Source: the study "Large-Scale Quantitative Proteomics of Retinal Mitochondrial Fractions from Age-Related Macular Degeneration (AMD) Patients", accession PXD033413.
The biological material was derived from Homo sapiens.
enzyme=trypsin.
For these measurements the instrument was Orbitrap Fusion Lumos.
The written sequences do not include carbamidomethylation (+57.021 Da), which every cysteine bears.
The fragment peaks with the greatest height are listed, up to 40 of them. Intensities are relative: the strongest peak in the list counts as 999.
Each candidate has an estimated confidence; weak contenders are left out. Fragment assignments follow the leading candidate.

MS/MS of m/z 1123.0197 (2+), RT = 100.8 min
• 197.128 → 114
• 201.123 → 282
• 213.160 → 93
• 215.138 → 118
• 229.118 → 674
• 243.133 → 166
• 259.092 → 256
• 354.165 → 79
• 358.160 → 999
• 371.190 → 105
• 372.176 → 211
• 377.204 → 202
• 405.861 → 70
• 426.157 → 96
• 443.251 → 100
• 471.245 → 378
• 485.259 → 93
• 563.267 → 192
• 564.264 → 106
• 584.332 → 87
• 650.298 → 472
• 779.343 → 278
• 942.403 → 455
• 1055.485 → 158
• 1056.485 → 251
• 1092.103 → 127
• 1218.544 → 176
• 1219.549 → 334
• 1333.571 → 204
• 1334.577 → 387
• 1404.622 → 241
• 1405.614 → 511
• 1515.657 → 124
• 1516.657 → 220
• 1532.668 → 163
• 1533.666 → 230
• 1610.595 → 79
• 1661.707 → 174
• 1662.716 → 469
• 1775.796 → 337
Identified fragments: a2 at 201.123; int EI-CO at 215.138; b2 at 229.118; int EI at 243.133; int EE at 259.092; int EEI-H2O at 354.165; b3 at 358.160; int LEQ at 371.190; int EEI at 372.176; y3 at 377.204; a4 at 443.251; b4 at 471.245; int EEIL at 485.259; y5 at 563.267; b5 at 584.332; y6 at 650.298; y7 at 779.343; y8 at 942.403; y9 at 1055.485; y10 at 1218.544; y11 at 1333.571; y12 at 1404.622; y13-NH3 at 1515.657; y13-NH3 M+1 at 1516.657; y13 at 1532.668; y13 M+1 at 1533.666; y14 at 1661.707
Best candidate: VEEILEQADYLYESGETEK (confident, 99%)
Modifications: none
Chemical formula: C98H149N21O39
Monoisotopic mass: 2244.0322 Da
Precursor error: -3.3 ppm
Share of listed intensity explained: 70%
Backbone bonds with an ion: 14 of 18
Species: Homo sapiens